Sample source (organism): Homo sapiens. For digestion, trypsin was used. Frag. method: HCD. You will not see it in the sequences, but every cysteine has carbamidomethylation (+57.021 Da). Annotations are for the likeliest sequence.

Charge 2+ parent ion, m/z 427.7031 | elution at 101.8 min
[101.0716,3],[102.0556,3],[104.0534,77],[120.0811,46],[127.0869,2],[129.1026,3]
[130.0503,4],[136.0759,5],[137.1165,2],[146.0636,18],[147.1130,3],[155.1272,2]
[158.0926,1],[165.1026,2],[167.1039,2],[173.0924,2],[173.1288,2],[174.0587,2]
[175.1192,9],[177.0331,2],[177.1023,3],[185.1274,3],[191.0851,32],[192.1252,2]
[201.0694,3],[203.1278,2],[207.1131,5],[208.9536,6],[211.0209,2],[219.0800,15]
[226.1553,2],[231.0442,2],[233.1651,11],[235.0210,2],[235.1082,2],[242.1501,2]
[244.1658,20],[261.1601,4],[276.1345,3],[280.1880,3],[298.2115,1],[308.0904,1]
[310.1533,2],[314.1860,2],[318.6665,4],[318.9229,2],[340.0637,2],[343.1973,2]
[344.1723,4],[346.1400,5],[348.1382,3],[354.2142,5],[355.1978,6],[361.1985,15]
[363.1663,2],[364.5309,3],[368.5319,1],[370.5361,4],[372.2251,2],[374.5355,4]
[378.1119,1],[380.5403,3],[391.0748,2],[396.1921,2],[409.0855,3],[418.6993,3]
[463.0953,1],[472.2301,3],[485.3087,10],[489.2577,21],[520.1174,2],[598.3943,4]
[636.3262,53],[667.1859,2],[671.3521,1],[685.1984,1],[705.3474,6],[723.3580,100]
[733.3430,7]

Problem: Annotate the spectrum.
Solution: 175.1192 = y(1)+ +R | 361.1985 = y(2)+ +W | 489.2577 = y(3)+ +Q | 636.3262 = y(4)+ +F | 318.6665 = y(4)++ | 723.3580 = y(5)+ +S | 219.0800 = b(2)+ +MS | 158.0926 = y(1)-NH3+ | 344.1723 = y(2)-NH3+ | 472.2301 = y(3)-NH3+ | 310.1533 = y(4)-NH3++ | 705.3474 = y(5)-H2O+ | 201.0694 = b(2)-H2O+ | 348.1382 = b(3)-H2O+ | 191.0851 = a(2)+ | 418.6993 = precursor-H2O++ | 207.1131 = int. SF-CO | 235.1082 = int. SF | 276.1345 = int. FQ | 363.1663 = int. SFQ | 101.0716 = immonium Q | 104.0534 = immonium M | 120.0811 = immonium F

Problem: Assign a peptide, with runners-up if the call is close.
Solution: MSFQWR
Reliability: very strong, 99%

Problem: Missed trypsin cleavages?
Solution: No.

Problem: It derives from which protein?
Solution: Protein DPCD (DPCD, Q9BVM2), residues 100 to 105.

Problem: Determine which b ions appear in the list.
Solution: b2.